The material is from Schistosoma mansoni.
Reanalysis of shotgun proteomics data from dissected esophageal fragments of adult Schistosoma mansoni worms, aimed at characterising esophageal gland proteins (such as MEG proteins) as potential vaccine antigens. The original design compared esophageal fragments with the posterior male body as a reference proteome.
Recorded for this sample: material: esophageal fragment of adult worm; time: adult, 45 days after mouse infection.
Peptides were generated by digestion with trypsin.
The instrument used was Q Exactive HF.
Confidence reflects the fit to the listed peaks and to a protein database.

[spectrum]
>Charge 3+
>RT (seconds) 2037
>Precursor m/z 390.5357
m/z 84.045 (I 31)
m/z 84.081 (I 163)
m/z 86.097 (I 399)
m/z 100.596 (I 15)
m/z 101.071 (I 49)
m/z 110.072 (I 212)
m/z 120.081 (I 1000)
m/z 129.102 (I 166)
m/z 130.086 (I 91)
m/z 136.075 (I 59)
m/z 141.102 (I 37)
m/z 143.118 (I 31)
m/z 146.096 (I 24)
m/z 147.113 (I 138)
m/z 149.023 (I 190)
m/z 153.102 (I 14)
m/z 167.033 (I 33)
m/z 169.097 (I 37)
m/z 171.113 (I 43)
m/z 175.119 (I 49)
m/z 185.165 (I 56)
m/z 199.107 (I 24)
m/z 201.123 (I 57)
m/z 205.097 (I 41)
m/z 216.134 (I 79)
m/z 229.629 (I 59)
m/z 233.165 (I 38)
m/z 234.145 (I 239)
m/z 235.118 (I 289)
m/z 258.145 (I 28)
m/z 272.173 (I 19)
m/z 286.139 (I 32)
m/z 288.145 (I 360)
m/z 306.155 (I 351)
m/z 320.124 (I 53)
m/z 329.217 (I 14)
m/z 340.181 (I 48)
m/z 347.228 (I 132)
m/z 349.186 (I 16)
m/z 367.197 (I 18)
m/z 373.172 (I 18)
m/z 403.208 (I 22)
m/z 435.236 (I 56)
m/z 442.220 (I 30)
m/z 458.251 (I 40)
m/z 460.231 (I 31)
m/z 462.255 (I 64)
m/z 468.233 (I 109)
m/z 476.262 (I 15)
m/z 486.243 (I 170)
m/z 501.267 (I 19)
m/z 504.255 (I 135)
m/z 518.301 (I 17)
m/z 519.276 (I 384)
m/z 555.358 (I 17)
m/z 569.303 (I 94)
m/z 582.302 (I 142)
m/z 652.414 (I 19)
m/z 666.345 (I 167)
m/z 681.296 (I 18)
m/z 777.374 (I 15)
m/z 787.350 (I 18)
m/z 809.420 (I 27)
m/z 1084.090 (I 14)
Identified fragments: 147.113 (y(1) +K), 234.145 (y(2) +S), 347.228 (y(3) +L), 462.255 (y(4) +D), 519.276 (y(5) +G), 666.345 (y(6) +F), 235.118 (b(2) +HP), 306.155 (b(3) +A), 403.208 (b(4) +P), 504.255 (b(5) +T), 129.102 (y(1)-H2O), 130.086 (y(1)-NH3), 216.134 (y(2)-H2O), 329.217 (y(3)-H2O), 501.267 (y(5)-H2O), 288.145 (b(3)-H2O), 486.243 (b(5)-H2O), 476.262 (a(5)), 141.102 (int PA-CO), 169.097 (int PA), 171.113 (int PT-CO), 199.107 (int PT), 201.123 (int LS), 205.097 (int FG), 286.139 (int GDL), 320.124 (int FGD), 367.197 (int PAPT), 373.172 (int GDLS), 84.081 (Imm-K-NH3), 86.097 (Imm-L/I), 110.072 (Imm-H), 120.081 (Imm-F)
Assignment: HPAPTFGDLSK (confidence 99%)
Elemental formula: C53H80N14O16
Monoisotopic mass: 1168.5877 Da
Explained intensity: 78%
Cleavages seen: 9 of 10
Observed mass: 1168.585 Da